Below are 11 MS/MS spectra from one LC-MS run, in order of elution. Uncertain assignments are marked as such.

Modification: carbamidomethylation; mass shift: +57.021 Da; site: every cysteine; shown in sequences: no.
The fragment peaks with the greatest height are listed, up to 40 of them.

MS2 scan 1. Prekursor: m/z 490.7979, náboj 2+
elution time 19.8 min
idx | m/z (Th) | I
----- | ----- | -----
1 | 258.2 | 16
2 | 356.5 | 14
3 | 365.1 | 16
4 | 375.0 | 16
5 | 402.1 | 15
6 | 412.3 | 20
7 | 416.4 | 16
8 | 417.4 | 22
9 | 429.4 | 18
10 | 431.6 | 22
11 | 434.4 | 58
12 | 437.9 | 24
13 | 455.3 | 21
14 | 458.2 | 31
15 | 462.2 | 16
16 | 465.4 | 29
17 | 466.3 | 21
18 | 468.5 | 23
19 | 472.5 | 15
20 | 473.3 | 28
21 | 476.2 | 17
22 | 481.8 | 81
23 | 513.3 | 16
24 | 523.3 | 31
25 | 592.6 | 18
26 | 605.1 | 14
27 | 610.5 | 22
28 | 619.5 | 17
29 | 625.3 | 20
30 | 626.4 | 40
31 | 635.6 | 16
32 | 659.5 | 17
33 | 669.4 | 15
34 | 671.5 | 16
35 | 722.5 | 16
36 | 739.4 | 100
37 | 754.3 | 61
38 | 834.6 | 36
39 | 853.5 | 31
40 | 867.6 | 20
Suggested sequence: LKNHLVEK (70%)
Annotated peaks: 258.2 -> y2-H2O; 356.5 -> b3; 434.4 -> y7^2; 481.8 -> precursor-H2O^2; 625.3 -> y5; 722.5 -> y6-NH3; 739.4 -> y6; 834.6 -> b7; 867.6 -> y7

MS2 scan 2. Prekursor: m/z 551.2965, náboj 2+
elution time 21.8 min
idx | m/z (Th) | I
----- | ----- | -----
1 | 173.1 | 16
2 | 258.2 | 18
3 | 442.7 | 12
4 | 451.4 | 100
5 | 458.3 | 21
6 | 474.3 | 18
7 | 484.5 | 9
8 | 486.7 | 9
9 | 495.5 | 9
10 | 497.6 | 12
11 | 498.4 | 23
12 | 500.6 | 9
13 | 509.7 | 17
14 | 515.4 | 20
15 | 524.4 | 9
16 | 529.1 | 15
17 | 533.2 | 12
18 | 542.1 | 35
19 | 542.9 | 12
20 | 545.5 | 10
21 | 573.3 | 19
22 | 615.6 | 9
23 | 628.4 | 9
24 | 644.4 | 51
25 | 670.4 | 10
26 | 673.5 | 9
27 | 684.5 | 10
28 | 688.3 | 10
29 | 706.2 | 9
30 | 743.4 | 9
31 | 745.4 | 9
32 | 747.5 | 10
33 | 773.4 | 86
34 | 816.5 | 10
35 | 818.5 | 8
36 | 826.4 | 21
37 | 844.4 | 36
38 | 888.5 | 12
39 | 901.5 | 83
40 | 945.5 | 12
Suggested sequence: unidentified

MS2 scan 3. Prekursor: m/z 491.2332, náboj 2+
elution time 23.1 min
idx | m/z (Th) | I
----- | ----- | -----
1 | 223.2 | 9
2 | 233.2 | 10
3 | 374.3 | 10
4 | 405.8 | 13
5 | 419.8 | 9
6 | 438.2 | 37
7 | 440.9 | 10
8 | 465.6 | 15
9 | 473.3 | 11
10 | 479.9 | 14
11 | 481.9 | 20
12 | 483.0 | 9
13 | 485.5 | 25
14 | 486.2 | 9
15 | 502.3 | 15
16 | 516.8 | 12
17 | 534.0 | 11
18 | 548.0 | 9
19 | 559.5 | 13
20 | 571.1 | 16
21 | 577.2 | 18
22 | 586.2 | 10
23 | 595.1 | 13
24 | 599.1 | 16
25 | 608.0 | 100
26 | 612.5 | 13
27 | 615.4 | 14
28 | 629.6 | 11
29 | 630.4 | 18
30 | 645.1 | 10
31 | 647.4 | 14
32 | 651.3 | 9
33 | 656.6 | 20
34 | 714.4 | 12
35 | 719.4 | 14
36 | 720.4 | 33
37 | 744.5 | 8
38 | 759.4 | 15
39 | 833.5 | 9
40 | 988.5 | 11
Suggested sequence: no confident match

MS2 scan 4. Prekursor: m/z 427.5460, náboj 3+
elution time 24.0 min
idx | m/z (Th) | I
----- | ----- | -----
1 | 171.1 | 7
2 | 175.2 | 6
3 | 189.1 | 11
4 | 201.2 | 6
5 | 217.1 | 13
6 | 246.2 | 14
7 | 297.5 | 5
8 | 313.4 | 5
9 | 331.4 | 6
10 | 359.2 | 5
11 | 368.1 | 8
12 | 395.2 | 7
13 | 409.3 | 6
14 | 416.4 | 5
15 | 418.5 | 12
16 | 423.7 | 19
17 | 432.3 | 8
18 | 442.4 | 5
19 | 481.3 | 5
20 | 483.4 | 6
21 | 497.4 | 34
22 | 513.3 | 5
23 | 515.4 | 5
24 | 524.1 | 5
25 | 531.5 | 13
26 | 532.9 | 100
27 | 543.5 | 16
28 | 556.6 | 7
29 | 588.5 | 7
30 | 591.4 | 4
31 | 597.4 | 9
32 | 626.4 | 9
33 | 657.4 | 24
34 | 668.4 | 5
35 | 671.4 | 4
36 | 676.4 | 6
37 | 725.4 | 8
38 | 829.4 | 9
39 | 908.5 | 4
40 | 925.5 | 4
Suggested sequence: SEAFGTEVERR (99%)
PTMs: none | Precursor mass error: +0.4 ppm
Annotated peaks: 175.2 -> y1; 189.1 -> a2; 217.1 -> b2; 331.4 -> y2; 395.2 -> y6^2; 423.7 -> y7^2; 442.4 -> y3-H2O; 497.4 -> y8^2; 532.9 -> y9^2; 597.4 -> y10^2; 671.4 -> y5-NH3; 829.4 -> y7-NH3

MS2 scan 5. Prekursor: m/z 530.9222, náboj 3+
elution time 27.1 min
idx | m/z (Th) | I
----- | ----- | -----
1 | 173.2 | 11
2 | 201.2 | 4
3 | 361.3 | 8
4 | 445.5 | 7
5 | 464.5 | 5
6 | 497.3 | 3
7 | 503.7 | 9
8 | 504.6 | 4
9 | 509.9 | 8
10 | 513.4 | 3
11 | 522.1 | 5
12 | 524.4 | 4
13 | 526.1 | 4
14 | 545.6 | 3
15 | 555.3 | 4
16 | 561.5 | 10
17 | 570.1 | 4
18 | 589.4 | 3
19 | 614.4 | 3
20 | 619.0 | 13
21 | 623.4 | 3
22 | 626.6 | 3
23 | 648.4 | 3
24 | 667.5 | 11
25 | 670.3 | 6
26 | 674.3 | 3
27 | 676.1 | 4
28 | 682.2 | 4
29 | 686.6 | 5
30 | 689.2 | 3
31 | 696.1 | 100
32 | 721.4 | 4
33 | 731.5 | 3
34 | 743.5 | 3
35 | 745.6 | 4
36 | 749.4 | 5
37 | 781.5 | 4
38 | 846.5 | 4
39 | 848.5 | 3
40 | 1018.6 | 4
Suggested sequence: TVGPDDAVDFREGGR (95%)
PTMs: none | Precursor mass error: +0.9 ppm
Annotated peaks: 173.2 -> a2; 201.2 -> b2; 361.3 -> y6^2; 503.7 -> y9^2; 561.5 -> y10^2; 619.0 -> y11^2; 667.5 -> y12^2; 696.1 -> y13^2; 721.4 -> y6; 745.6 -> y14^2

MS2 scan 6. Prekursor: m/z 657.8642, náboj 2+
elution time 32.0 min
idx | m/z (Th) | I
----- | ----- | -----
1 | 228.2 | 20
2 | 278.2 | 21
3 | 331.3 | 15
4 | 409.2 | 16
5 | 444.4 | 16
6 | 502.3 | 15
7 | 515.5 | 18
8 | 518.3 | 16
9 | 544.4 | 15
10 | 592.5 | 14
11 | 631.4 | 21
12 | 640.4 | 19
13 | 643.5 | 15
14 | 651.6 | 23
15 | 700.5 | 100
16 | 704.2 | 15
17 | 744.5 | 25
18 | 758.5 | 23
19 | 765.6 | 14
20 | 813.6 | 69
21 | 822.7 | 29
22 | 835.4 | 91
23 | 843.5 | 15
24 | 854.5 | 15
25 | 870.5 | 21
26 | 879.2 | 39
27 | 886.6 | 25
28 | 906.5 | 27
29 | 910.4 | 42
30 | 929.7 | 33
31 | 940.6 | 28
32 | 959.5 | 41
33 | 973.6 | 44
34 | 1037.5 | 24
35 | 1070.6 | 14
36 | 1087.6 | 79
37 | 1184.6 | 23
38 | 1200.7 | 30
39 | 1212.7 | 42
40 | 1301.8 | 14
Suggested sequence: INNCLGQALLAK (99%)
PTMs: only the fixed ones | Precursor mass error: +1.0 ppm
Annotated peaks: 228.2 -> b2; 331.3 -> y3; 444.4 -> y4; 502.3 -> b4; 515.5 -> y5; 544.4 -> y10^2; 643.5 -> y6; 700.5 -> y7; 813.6 -> y8; 843.5 -> a8; 854.5 -> b8-NH3; 973.6 -> y9; 1070.6 -> y10-NH3; 1087.6 -> y10; 1184.6 -> y11-NH3

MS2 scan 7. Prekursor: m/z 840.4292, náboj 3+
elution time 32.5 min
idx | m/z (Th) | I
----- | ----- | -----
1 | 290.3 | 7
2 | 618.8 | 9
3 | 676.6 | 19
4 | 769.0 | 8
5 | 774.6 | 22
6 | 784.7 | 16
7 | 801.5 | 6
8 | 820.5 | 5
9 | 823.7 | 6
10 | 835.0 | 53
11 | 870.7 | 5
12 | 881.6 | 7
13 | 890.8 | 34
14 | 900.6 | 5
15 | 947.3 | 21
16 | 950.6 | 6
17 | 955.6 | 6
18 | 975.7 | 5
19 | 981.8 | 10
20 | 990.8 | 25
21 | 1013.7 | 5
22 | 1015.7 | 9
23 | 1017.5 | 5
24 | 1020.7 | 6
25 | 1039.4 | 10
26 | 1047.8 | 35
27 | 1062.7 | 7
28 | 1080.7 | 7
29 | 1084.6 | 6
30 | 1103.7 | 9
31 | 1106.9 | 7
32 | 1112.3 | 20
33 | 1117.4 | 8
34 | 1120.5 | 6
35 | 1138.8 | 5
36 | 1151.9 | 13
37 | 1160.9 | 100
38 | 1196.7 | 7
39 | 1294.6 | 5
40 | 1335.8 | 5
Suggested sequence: unknown

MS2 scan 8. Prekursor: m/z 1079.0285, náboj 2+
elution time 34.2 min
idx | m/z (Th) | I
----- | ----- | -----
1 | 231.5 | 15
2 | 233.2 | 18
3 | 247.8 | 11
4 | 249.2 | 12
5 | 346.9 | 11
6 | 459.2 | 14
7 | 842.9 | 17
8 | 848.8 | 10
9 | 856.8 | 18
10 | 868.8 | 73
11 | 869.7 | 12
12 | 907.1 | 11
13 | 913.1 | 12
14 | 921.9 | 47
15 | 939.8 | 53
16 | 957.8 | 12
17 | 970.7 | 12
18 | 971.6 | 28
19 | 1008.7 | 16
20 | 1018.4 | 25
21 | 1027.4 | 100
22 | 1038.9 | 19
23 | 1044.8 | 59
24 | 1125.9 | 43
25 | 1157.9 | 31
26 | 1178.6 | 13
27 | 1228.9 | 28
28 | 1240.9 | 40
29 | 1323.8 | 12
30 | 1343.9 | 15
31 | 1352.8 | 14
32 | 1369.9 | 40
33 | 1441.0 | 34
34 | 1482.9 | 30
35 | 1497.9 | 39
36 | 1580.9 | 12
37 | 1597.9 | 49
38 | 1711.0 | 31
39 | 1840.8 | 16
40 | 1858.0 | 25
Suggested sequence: unknown

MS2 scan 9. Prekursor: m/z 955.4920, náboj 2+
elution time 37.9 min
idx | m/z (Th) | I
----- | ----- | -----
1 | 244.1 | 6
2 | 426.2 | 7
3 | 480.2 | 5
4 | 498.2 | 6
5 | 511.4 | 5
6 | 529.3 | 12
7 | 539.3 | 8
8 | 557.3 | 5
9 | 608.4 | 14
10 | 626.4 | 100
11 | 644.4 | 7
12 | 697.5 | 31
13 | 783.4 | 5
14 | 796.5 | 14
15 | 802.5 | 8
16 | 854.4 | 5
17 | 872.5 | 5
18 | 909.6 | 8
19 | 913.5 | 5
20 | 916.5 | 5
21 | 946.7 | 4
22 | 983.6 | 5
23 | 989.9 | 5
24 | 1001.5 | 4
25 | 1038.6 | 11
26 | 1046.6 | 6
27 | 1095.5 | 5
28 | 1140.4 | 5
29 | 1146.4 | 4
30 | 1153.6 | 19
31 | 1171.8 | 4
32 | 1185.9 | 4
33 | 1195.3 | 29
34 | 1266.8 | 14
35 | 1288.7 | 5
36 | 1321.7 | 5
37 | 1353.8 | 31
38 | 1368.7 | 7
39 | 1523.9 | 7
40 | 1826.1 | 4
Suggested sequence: EAGEGLSLDELVAPPDGLK (99%)
PTMs: none | Precursor mass error: +0.7 ppm
Annotated peaks: 426.2 -> b5-H2O; 529.3 -> y5; 539.3 -> b6-H2O; 557.3 -> b6; 608.4 -> y6-H2O; 626.4 -> y6; 644.4 -> b7; 697.5 -> y7; 796.5 -> y8; 854.4 -> b9-H2O; 872.5 -> b9; 909.6 -> y9; 946.7 -> precursor-H2O^2; 983.6 -> b10-H2O; 1001.5 -> b10; 1038.6 -> y10; 1153.6 -> y11; 1266.8 -> y12; 1353.8 -> y13; 1523.9 -> y15

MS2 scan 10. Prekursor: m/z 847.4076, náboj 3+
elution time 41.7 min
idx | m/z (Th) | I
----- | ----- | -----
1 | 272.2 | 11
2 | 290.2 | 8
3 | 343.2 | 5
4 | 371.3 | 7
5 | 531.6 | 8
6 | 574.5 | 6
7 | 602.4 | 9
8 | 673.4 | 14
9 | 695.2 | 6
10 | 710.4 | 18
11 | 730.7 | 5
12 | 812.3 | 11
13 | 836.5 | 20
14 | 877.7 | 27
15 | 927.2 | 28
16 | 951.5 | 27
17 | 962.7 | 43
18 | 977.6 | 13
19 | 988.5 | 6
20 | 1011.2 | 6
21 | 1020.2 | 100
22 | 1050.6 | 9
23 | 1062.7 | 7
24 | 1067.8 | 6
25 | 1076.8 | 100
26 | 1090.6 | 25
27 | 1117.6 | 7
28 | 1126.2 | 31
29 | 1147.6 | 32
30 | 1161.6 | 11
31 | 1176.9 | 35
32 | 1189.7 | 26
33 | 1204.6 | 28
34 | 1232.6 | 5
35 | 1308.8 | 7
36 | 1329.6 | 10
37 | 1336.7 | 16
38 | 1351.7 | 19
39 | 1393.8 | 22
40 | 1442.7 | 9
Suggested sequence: no confident match

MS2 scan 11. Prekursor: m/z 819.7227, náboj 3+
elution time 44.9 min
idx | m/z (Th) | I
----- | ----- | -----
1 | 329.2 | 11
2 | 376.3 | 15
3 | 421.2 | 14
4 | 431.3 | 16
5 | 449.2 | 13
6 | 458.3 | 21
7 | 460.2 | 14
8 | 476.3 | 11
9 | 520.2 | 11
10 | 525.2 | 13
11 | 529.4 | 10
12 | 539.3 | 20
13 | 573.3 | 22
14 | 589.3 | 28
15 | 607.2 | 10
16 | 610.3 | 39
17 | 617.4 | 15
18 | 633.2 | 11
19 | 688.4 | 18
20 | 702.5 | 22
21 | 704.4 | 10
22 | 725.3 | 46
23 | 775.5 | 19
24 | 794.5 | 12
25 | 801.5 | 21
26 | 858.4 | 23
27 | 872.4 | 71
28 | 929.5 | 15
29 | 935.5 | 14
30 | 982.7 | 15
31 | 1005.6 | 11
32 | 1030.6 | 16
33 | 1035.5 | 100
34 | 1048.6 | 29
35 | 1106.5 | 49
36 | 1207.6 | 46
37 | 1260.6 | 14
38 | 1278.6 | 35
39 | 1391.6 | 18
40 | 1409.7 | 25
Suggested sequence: AGVTFPGAYALMATAYFDAYGGSR (99%)
PTMs: none | Precursor mass error: -0.3 ppm
Annotated peaks: 329.2 -> b4; 376.3 -> y4; 458.3 -> b5-H2O; 476.3 -> b5; 539.3 -> y5; 573.3 -> b6; 610.3 -> y6; 725.3 -> y7; 872.4 -> y8; 935.5 -> b10; 982.7 -> y19-H2O^2; 1030.6 -> b11-H2O; 1035.5 -> y9; 1048.6 -> b11; 1106.5 -> y10; 1207.6 -> y11; 1260.6 -> y12-H2O; 1278.6 -> y12; 1391.6 -> y13-H2O; 1409.7 -> y13

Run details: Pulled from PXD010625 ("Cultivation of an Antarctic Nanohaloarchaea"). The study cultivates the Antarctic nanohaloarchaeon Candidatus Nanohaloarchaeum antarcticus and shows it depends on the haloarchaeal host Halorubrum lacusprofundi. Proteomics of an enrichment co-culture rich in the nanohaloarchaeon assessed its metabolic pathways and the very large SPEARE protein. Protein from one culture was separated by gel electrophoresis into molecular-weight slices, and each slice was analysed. Conditions of this sample: run type: fraction series; organism: Candidatus Nanohaloarchaeum antarcticus with Halorubrum lacusprofundi (enrichment co-culture); material: cells (whole cell protein extract); extract: SDS-PAGE gel slice, in-gel trypsin digest; fraction: gel slice below 52 kDa. Proteolytic enzyme: trypsin. Data acquired on Orbitrap Fusion Lumos. Fragment tolerance: 0.5 m/z.